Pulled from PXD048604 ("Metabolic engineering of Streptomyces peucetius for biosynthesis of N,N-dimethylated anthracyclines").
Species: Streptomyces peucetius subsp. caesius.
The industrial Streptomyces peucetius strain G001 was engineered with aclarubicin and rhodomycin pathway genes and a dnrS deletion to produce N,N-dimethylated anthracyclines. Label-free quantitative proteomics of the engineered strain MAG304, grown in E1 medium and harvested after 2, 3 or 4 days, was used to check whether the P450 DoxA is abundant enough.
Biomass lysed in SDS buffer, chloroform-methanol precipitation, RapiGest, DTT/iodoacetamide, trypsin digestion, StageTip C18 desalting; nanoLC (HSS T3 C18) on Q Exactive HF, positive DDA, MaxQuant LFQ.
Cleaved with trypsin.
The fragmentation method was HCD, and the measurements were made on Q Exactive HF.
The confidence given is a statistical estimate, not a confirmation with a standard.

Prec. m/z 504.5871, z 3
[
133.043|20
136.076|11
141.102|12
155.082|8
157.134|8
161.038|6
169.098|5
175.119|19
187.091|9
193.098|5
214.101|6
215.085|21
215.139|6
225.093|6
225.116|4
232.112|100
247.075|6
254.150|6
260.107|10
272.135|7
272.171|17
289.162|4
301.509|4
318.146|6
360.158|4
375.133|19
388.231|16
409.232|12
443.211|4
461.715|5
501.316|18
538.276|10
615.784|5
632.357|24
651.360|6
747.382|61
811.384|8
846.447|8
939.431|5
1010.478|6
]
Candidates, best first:
* LAPGYAQC(cam)LEHPR (99%)
PTMs: carbamidomethylation on C8
Molecular formula: C66H102N20O19S
Calculated monoisotopic mass: 1510.7351 Da
Precursor error: +2.9 ppm
Intensity explained: 27%
Source protein: Gfo/Idh/MocA family oxidoreductase (OGH68_05350, A0ABY6I4L9)
Residues the ladder does not order: L1-A2, G4-Y5
Ion assignments:
[
133.043|20 = imm C(cam)
136.076|11 = imm Y
141.102|12 = n/a
155.082|8 = n/a
157.134|8 = a2
161.038|6 = n/a
169.098|5 = n/a
175.119|19 = y1
187.091|9 = n/a
193.098|5 = n/a
214.101|6 = n/a
215.085|21 = n/a
215.139|6 = n/a
225.093|6 = n/a
225.116|4 = n/a
232.112|100 = n/a
247.075|6 = n/a
254.150|6 = n/a
260.107|10 = n/a
272.135|7 = n/a
272.171|17 = y2
289.162|4 = n/a
301.509|4 = n/a
318.146|6 = internal-PGY
360.158|4 = n/a
375.133|19 = n/a
388.231|16 = n/a
409.232|12 = y3
443.211|4 = y11 3+
461.715|5 = y7-NH3 2+
501.316|18 = n/a
538.276|10 = y4
615.784|5 = y10 2+
632.357|24 = n/a
651.360|6 = y5
747.382|61 = n/a
811.384|8 = y6
846.447|8 = n/a
939.431|5 = y7
1010.478|6 = y8
]
Apparently also in the isolation window: C(cam)VDMIVNR, charge 2, m/z 503.75; its peaks: b2 260.107, y2 289.162, b3 375.133, y3 388.231, y4 501.316, y6 747.382, y7 846.447